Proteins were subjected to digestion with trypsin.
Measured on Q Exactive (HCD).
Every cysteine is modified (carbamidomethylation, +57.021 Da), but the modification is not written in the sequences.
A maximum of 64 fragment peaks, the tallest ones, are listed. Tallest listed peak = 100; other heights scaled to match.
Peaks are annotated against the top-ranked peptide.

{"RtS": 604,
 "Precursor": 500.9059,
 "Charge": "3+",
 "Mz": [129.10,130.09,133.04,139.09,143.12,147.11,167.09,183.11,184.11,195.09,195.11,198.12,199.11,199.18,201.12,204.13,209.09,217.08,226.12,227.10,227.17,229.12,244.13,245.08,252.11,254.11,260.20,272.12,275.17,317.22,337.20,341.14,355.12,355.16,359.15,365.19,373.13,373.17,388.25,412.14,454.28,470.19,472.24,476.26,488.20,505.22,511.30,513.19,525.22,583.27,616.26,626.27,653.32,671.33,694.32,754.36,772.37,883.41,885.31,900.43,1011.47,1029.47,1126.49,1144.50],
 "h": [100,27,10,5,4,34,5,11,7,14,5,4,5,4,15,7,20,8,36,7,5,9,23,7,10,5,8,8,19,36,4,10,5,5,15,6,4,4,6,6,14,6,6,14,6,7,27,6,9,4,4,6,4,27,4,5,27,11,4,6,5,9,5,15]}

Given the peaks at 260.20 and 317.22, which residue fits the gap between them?
The residue matching the gap of 57.02 is glycine (G), residue mass 57.02.

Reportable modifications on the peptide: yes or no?
No modification to report.

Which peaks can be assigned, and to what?
y1-H2O 129.10, y1-NH3 130.09, imm C(cam) 133.04, y1 147.11, a2 201.12, b2 229.12, internal GHG 252.11, y2 260.20, y3 317.22, internal CGH 355.12, internal KDE-H2O 355.16, internal DKD 359.15, internal GHGL 365.19, internal DEQ 373.13, internal KDE 373.17, internal CGHG 412.14, y4 454.28, b4 472.24, internal DKDE 488.20, y5 511.30, b5-H2O 583.27, y6 671.33, y12++ 694.32, y7-H2O 754.36, y7 772.37, y8-NH3 883.41, y8 900.43, y9-H2O 1011.47, y9 1029.47, y10-H2O 1126.49, y10 1144.50

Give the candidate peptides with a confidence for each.
  IDKDEQTCGHGLK 0.99

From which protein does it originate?
Rhamnogalacturonan lyase domain-containing protein (kustd1713, Q1PZE4, Kuenenia stuttgartiensis), residues 67 to 79; the same sequence is also encoded elsewhere (other genes: 1).

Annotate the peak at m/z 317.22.
The peak at m/z 317.22 is assigned to y3, which represents the last 3 residues (GLK), charge 1+.